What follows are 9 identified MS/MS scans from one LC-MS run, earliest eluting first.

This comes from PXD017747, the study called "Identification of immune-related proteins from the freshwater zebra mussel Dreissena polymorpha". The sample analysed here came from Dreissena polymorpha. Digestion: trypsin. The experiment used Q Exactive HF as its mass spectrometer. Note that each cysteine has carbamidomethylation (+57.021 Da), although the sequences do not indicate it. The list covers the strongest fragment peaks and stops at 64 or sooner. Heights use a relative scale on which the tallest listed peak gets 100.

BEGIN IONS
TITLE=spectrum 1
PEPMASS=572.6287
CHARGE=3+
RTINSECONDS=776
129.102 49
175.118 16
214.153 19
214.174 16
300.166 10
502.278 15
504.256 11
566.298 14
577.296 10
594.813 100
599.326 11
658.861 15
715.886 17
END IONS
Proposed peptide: GNNNKGQFTRPAGAQR - strong
Precursor mass error: +1.8 ppm | Explained intensity: 65% | Cleavages seen: 7 of 15 | Neutral mass: 1714.864 Da | Order not fixed by the main ion series: G1-N3, Q7-R10, A12-Q15
Fragment assignments: 175.118 = y1; 300.166 = y6(2+); 502.278 = y5; 566.298 = y10(2+); 594.813 = y11(2+); 599.326 = y6; 658.861 = y12(2+); 715.886 = y13(2+)

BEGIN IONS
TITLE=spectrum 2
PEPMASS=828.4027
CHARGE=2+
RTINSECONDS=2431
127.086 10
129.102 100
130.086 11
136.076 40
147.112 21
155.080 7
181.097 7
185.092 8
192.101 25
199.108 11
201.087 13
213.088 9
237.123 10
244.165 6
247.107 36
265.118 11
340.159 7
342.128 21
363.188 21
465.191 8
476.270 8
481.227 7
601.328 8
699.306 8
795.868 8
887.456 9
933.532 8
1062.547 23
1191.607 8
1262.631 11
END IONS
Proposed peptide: YTEAEETDKILSEK - very strong
Precursor mass error: -1.8 ppm | Explained intensity: 68% | Cleavages seen: 8 of 13 | Neutral mass: 1654.791 Da | Order not fixed by the main ion series: Y1-T2, T7-I10, S12-E13
Fragment assignments: 129.102 = y1-18; 130.086 = y1-17; 136.076 = imm(Y); 147.112 = y1; 201.087 = int EA; 237.123 = a2; 247.107 = b2-18; 265.118 = b2; 363.188 = y3; 465.191 = b4; 476.270 = y4; 933.532 = y8; 1062.547 = y9; 1191.607 = y10; 1262.631 = y11

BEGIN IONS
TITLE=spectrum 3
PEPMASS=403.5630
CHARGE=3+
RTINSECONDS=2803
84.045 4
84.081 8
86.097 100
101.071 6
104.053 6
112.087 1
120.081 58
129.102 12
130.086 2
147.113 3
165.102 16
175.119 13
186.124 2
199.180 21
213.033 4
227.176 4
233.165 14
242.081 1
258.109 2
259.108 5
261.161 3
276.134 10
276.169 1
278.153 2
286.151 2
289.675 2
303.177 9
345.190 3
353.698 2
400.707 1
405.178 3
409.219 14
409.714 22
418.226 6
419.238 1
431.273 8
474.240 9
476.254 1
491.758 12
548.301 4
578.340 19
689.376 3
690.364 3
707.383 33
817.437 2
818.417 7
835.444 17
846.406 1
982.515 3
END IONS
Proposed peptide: ILFQEFKQR - very strong
Precursor mass error: -3.4 ppm | Explained intensity: 86% | Cleavages seen: 8 of 8 | Neutral mass: 1207.667 Da | Order not fixed by the main ion series: none
Fragment assignments: 84.045 = imm(E-18); 84.081 = imm(K-17); 86.097 = imm(L/I); 101.071 = imm(Q); 112.087 = imm(R-17); 120.081 = imm(F); 175.119 = y1; 199.180 = a2; 227.176 = b2; 233.165 = int LF-28; 258.109 = int QE; 261.161 = int LF; 276.134 = int FQ; 276.169 = int FK; 286.151 = y2-17; 289.675 = y4(2+); 303.177 = y2; 345.190 = y5-18(2+); 405.178 = int FQE; 409.219 = y6-18(2+); 409.714 = y6-17(2+); 418.226 = y6(2+); 431.273 = y3; 491.758 = y7(2+); 548.301 = y8(2+); 578.340 = y4; 689.376 = y5-18; 690.364 = y5-17; 707.383 = y5; 817.437 = y6-18; 818.417 = y6-17; 835.444 = y6; 982.515 = y7

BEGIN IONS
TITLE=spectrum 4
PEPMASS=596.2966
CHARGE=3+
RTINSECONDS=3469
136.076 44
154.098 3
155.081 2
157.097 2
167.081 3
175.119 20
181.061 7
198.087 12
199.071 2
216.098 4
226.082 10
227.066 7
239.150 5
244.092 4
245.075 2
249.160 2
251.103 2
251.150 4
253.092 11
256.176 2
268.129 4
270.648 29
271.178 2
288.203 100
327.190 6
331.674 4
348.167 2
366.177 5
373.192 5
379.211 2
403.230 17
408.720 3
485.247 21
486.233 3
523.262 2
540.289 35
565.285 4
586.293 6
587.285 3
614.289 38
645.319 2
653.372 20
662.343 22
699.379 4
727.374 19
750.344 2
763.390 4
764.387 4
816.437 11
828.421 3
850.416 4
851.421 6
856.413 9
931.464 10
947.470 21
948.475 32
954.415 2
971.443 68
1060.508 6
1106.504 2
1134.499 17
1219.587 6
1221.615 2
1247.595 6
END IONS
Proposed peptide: VRNDELEDYLHDIR - very strong
Precursor mass error: +1.9 ppm | Explained intensity: 75% | Cleavages seen: 11 of 13 | Neutral mass: 1785.868 Da | Order not fixed by the main ion series: V1-R2, N3-D4
Fragment assignments: 136.076 = imm(Y); 175.119 = y1; 227.066 = int DE-18; 239.150 = b2-17; 245.075 = int DE; 251.150 = int LH; 253.092 = int HD; 256.176 = b2; 270.648 = y4(2+); 271.178 = y2-17; 288.203 = y2; 327.190 = y5(2+); 366.177 = int LHD; 403.230 = y3; 408.720 = y6(2+); 485.247 = b4; 523.262 = y4-17; 540.289 = y4; 586.293 = a5; 614.289 = b5; 653.372 = y5; 699.379 = a6; 727.374 = b6; 750.344 = b12(2+); 816.437 = y6; 828.421 = a7; 856.413 = b7; 931.464 = y7; 954.415 = b8-17; 971.443 = b8; 1060.508 = y8; 1106.504 = a9; 1134.499 = b9; 1219.587 = a10; 1247.595 = b10

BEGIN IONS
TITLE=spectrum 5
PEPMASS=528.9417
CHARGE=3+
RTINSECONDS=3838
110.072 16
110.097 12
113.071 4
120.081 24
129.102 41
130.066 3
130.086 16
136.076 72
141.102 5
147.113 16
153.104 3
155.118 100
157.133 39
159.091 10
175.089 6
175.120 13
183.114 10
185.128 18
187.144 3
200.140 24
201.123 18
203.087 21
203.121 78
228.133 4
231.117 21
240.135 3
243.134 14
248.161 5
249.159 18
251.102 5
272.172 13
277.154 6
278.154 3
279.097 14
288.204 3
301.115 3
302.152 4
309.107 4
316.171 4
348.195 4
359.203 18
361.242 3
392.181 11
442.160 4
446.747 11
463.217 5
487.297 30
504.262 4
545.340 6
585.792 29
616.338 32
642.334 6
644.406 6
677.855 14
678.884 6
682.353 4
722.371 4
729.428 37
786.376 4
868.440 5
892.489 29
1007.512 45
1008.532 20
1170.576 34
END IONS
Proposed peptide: VMALYDYLEKSPR - very strong
Precursor mass error: +0.9 ppm | Explained intensity: 60% | Cleavages seen: 11 of 12 | Neutral mass: 1583.803 Da | Order not fixed by the main ion series: V1-M2
Fragment assignments: 136.076 = imm(Y); 157.133 = int AL-28; 175.120 = y1; 185.128 = int AL; 203.121 = a2; 231.117 = b2; 243.134 = int LE; 249.159 = int LY-28; 251.102 = int YD-28; 272.172 = y2; 277.154 = int LY; 279.097 = int YD; 302.152 = b3; 316.171 = int MAL; 359.203 = y3; 392.181 = int LYD; 442.160 = int YDY; 446.747 = y7(2+); 463.217 = int ALYD; 487.297 = y4; 504.262 = y8(2+); 585.792 = y9(2+); 616.338 = y5; 642.334 = y10(2+); 677.855 = y11(2+); 729.428 = y6; 892.489 = y7; 1007.512 = y8; 1170.576 = y9

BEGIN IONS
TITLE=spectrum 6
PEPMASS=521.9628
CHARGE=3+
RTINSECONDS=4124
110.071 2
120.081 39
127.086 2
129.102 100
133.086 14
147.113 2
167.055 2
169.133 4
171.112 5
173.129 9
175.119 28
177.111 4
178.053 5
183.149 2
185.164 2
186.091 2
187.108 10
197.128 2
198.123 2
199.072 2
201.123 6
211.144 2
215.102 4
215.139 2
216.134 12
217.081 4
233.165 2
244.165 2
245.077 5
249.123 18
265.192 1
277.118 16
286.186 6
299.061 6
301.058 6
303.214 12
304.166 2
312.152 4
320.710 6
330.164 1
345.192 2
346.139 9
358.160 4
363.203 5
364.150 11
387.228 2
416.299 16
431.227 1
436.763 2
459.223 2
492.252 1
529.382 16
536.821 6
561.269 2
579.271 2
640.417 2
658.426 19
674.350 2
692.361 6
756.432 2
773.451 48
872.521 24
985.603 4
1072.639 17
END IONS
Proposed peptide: SKFESLVDELIKR - very strong
Precursor mass error: -0.2 ppm | Explained intensity: 69% | Cleavages seen: 11 of 12 | Neutral mass: 1562.867 Da | Order not fixed by the main ion series: S1-K2
Fragment assignments: 120.081 = imm(F); 173.129 = int SL-28; 175.119 = y1; 187.108 = int VD-28; 198.123 = b2-18; 199.072 = int ES-18; 201.123 = int SL; 215.102 = int VD; 216.134 = b2; 217.081 = int ES; 245.077 = int DE; 249.123 = int FE-28; 265.192 = y4(2+); 277.118 = int FE; 286.186 = y2-17; 303.214 = y2; 312.152 = int ESL-18; 320.710 = y5-18(2+); 330.164 = int ESL; 345.192 = b3-18; 346.139 = int FES-18; 358.160 = int DEL; 363.203 = b3; 364.150 = int FES; 387.228 = y6(2+); 416.299 = y3; 436.763 = y7(2+); 529.382 = y4; 536.821 = y9(2+); 561.269 = b5-18; 579.271 = b5; 640.417 = y5-18; 658.426 = y5; 674.350 = b6-18; 692.361 = b6; 773.451 = y6; 872.521 = y7; 985.603 = y8; 1072.639 = y9

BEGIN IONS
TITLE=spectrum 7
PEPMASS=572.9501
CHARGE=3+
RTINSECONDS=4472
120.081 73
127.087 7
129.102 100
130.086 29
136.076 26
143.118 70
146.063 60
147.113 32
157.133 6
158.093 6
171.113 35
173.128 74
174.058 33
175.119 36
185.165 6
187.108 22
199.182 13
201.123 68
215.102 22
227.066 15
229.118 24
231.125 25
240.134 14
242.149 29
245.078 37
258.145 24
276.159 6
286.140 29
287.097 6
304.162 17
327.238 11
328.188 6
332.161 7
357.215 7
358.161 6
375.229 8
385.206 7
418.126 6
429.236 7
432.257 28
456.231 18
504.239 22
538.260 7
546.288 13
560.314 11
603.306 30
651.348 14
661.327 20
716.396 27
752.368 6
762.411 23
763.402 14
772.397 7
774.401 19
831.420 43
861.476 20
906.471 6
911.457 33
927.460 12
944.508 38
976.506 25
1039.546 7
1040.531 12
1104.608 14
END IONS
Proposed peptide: [+42.0106]-MEDLFKHIDGNVEK - strong
Precursor mass error: +5.6 ppm | Explained intensity: 36% | Cleavages seen: 10 of 13 | Neutral mass: 1715.828 Da | Order not fixed by the main ion series: E2-D3, L4-F5, G10-N11
Fragment assignments: 120.081 = imm(F); 129.102 = y1-18; 130.086 = y1-17; 146.063 = a1; 147.113 = y1; 174.058 = b1; 258.145 = y2-18; 276.159 = y2; 286.140 = int IDG; 287.097 = int DGN; 357.215 = y3-18; 358.161 = int EDL; 375.229 = y3; 418.126 = b3; 456.231 = y8(2+); 546.288 = y5; 661.327 = y6; 772.397 = y13(2+); 774.401 = y7; 911.457 = y8; 1039.546 = y9

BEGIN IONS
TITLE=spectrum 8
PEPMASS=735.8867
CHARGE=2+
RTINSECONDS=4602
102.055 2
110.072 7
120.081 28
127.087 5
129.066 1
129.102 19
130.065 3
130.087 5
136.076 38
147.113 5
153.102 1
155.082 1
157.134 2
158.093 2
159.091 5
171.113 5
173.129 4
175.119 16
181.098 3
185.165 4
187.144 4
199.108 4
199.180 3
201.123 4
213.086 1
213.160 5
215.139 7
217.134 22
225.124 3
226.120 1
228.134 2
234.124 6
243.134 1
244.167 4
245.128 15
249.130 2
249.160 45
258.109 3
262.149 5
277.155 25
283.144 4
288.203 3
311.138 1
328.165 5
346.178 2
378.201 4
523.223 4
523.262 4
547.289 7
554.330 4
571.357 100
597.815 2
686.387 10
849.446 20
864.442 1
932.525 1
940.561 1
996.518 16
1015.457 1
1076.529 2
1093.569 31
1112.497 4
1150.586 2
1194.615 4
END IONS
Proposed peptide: YLTPFYDPSVLR - very strong
Precursor mass error: +2.3 ppm | Explained intensity: 80% | Cleavages seen: 8 of 11 | Neutral mass: 1469.759 Da | Order not fixed by the main ion series: Y1-L2, P8-V10
Fragment assignments: 120.081 = imm(F); 136.076 = imm(Y); 158.093 = y1-17; 171.113 = int TP-28; 175.119 = y1; 181.098 = int TP-18; 185.165 = int VL-28; 187.144 = int LT-28; 199.108 = int TP; 213.086 = int DP; 213.160 = int VL; 215.139 = int LT; 217.134 = int PF-28; 245.128 = int PF; 249.160 = a2; 277.155 = b2; 283.144 = int FY-28; 288.203 = y2; 311.138 = int FY; 328.165 = int TPF-18; 346.178 = int TPF; 378.201 = b3; 523.223 = int PFYD; 547.289 = y9(2+); 554.330 = y5-17; 571.357 = y5; 597.815 = y10(2+); 686.387 = y6; 849.446 = y7; 996.518 = y8; 1093.569 = y9; 1194.615 = y10

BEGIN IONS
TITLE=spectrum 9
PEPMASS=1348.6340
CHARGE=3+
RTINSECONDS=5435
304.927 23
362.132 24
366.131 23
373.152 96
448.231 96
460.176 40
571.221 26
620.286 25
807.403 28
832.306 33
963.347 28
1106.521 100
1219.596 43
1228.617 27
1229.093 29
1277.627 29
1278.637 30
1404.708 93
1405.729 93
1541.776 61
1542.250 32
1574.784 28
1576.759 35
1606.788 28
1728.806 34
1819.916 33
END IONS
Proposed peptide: [+42.0106]-AQMSEDQMGDILEVFNLFDNKGDGKISASQLGDCLR - strong
Precursor mass error: +2.3 ppm | Explained intensity: 59% | Cleavages seen: 11 of 35 | Neutral mass: 4042.880 Da | Order not fixed by the main ion series: A1-M3, E5-Q7, G9-E13, V14-K21, G22-D23, G24-K25, S27-L31, G32-D33, C34-R36
Fragment assignments: 373.152 = b3; 448.231 = y3; 460.176 = b4; 571.221 = b5-18; 620.286 = y5; 832.306 = b7; 963.347 = b8; 1106.521 = y10; 1219.596 = y11; 1277.627 = y23(2+); 1404.708 = y13; 1576.759 = y15; 1606.788 = y29(2+)